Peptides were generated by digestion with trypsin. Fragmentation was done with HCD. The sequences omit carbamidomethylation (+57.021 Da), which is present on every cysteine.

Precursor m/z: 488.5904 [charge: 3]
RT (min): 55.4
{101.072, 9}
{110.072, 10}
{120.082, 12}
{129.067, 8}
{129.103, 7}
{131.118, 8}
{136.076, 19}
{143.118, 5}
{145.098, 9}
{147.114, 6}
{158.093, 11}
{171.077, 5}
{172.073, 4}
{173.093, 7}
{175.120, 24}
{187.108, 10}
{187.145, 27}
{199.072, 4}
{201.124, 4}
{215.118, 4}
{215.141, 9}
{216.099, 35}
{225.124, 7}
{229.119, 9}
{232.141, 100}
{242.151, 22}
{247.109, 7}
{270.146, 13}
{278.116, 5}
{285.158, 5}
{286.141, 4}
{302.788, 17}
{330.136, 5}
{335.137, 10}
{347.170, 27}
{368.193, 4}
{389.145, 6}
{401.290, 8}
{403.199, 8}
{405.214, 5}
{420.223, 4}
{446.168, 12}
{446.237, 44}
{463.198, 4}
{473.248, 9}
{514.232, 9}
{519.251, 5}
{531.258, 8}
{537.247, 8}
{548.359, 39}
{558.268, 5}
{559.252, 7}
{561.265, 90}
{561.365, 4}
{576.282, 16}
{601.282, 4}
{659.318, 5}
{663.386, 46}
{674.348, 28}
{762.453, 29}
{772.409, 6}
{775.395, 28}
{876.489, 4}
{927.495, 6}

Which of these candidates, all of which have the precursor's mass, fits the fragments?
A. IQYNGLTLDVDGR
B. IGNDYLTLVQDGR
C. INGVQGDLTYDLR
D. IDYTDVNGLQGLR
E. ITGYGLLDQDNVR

A, that is, IQYNGLTLDVDGR.

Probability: 99%
Annotated peaks: y1 +R (175.120) | y2 +G (232.141) | y3 +D (347.170) | y4 +V (446.237) | y5 +D (561.265) | y6 +L (674.348) | y7 +T (775.395) | y9++ +GL (473.248) | b2 +IQ (242.151) | b3 +Y (405.214) | b4 +N (519.251) | b5 +G (576.282) | y1-NH3 (158.093) | y9-H2O (927.495) | b2-NH3 (225.124) | b5-H2O (558.268) | b5-NH3 (559.252) | b7-H2O (772.409) | NG internal (172.073) | LT-CO internal (187.145) | LD-CO internal (201.124) | LT internal (215.141) | LD internal (229.119) | YN internal (278.116) | NGL internal (285.158) | YNG internal (335.137) | QYNG internal (463.198) | Imm-Q (101.072) | Imm-Y (136.076)
Looks chimeric with: TNVDFLLR/2 at m/z 489.28, with b2 (216.099) | y3 (401.290) | y4 (548.359) | y5 (663.386) | y6 (762.453)